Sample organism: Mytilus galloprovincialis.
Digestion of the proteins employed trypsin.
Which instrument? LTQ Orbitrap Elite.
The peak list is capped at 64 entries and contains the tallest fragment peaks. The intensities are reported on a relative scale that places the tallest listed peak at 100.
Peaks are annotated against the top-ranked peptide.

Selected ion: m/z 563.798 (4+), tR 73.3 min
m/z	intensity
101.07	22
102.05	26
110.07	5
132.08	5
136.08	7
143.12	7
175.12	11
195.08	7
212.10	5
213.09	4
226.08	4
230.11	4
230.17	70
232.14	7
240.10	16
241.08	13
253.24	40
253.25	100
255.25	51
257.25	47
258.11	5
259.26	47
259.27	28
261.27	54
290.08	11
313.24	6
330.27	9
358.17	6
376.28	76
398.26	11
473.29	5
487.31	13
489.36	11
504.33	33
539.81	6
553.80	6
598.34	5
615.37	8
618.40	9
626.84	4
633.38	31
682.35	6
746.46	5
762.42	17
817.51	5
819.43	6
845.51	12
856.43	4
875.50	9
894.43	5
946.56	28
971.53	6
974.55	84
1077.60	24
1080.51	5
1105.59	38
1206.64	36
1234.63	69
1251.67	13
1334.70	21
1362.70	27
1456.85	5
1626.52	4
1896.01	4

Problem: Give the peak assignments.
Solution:
y1 +K[TMT6plex]: 376.28
y2 +Q: 504.33
y3 +E: 633.38
y4 +E: 762.42
b3 +[TMT6plex]-EK[TMT6plex]E: 845.51
b4 +E: 974.55
b5 +M: 1105.59
b6 +E: 1234.63
b7 +Q: 1362.70
y2-NH3: 487.31
y3-H2O: 615.37
a3: 817.51
a4: 946.56
a5: 1077.60
a6: 1206.64
a7: 1334.70
immonium Q: 101.07
immonium E: 102.05
whole tag: 230.17

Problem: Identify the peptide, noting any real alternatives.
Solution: [TMT6plex]-EK[TMT6plex]EEMEQQEEQK[TMT6plex]
Reliability: 99%